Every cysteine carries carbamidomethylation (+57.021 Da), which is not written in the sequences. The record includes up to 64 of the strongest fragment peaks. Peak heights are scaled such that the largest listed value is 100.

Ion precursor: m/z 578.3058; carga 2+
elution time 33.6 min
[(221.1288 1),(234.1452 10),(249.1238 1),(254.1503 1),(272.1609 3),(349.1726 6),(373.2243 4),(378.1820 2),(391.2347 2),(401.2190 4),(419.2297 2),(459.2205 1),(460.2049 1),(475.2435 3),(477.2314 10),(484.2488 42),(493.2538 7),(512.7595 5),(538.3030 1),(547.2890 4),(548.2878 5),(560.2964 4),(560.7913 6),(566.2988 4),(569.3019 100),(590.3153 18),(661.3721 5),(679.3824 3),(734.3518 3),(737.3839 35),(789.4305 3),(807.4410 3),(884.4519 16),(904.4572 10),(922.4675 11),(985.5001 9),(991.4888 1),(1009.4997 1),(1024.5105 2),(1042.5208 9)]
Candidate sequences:
* IGTFFLQDSK, 99%
Modified residues: none
Molecular formula: C54H82N12O16
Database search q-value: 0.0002
Identified fragments: internal TF-CO = 221.1288, y2 = 234.1452, internal TF = 249.1238, b3-H2O = 254.1503, b3 = 272.1609, y3 = 349.1726, a4 = 391.2347, b4-H2O = 401.2190, b4 = 419.2297, y4-H2O = 459.2205, y4-NH3 = 460.2049, y4 = 477.2314, y8-H2O^2 = 484.2488, y8^2 = 493.2538, y9-H2O^2 = 512.7595, a5 = 538.3030, b5-H2O = 548.2878, b5 = 566.2988, prec-H2O^2 = 569.3019, y5 = 590.3153, b6-H2O = 661.3721, b6 = 679.3824, y6 = 737.3839, b7-H2O = 789.4305, b7 = 807.4410, y7 = 884.4519, b8-H2O = 904.4572, b8 = 922.4675, y8 = 985.5001, b9-H2O = 991.4888, b9 = 1009.4997, y9-H2O = 1024.5105, y9 = 1042.5208

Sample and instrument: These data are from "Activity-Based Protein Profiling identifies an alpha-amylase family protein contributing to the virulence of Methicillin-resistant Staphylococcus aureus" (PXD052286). The sample under study is from Staphylococcus aureus. Proteolysis: trypsin. Fragmentation: CID; instrument: LTQ Orbitrap.